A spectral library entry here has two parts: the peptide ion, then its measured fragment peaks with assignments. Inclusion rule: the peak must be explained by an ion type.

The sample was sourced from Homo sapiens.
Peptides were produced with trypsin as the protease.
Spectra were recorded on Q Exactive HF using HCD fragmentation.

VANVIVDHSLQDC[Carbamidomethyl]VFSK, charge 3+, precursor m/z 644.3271
<120.08, 78> (imm. F)
<129.10, 64> (y1-H2O)
<130.09, 29> (y1-NH3)
<133.04, 24> (imm. C(cam))
<143.12, 100> (a2)
<147.11, 48> (y1)
<171.11, 57> (b2)
<216.13, 16> (y2-H2O)
<234.14, 43> (y2)
<257.16, 16> (a3)
<285.16, 83> (b3)
<352.16, 14> (internal-VDH)
<381.21, 50> (y3)
<480.28, 14> (y4)
<640.31, 16> (y5)
<883.40, 17> (y7)
<996.48, 14> (y8)
<1083.51, 24> (y9)
<1335.60, 19> (y11)
Conf.: 0.99